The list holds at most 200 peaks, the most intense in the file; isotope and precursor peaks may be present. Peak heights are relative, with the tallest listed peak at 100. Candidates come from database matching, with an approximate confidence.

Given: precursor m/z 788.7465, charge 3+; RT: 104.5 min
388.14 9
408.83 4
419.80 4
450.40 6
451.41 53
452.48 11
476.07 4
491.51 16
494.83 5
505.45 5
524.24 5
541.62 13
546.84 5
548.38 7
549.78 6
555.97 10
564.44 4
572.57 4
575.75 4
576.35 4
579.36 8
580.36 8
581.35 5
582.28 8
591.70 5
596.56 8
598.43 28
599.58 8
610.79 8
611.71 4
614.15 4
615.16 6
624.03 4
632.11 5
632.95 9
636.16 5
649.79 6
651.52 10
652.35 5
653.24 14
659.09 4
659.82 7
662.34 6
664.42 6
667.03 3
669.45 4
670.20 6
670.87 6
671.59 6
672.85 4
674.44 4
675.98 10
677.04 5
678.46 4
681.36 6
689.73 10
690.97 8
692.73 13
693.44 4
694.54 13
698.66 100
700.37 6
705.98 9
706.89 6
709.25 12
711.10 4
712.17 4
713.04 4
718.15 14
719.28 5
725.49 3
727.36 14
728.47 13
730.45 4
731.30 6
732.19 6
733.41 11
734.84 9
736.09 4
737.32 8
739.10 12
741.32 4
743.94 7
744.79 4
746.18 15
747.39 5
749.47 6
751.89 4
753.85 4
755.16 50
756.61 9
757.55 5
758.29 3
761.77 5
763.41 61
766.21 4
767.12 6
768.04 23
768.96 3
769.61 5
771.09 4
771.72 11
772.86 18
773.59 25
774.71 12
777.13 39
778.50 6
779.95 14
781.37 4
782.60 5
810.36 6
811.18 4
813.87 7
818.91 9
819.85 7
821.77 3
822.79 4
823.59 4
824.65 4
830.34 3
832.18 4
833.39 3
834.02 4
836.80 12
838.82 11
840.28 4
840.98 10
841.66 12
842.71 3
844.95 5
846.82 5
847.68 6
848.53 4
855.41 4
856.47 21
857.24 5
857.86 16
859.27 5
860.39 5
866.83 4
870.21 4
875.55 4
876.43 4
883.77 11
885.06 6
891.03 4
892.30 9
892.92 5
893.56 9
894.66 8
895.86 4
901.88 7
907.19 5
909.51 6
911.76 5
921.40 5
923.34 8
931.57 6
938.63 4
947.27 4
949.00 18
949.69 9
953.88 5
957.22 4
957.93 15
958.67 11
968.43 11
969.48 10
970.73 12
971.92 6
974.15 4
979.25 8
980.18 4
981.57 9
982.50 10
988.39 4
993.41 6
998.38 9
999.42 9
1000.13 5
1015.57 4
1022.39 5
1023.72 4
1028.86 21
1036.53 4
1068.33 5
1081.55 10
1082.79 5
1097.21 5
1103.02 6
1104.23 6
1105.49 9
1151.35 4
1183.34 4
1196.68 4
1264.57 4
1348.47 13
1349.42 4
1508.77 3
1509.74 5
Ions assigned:
  451.41 y1
  598.43 y2
  727.36 y3
  856.47 y4
  1196.68 y7
  855.41 b5
  968.43 b6
  1081.55 b7
  541.62 b7++
  698.66 b10++
  1508.77 b11
  755.16 b11++
  452.48 y1 iso1
  599.58 y2 iso1
Interpretation: [TMTpro]-C[Carbamidomethyl]SDSTLLSNLLEEM[Oxidation]K[TMTpro]
Certainty: firm
Mods: a TMTpro tag on the N-terminus, carbamidomethylation on C1, oxidation on M14 and a TMTpro tag on K15 | Molecular formula: C87[13C]14H172N20[15N]4O35S2 | Species: Homo sapiens | Precursor neutral mass: 2363.218 Da

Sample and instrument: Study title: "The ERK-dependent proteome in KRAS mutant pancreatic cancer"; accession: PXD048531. Taxon: Homo sapiens. The sample: material: cultured cells; health: pancreatic ductal adenocarcinoma (KRAS mutant); extract: total peptides (global proteome); multiplexed conditions: SCH772984 1 uM vs vehicle (DMSO), 1 h and 24 h; fraction: 8. Digestion protease: trypsin. Which instrument and fragmentation? Orbitrap Fusion Lumos and CID. Fragment m/z values are accurate only to about 0.5.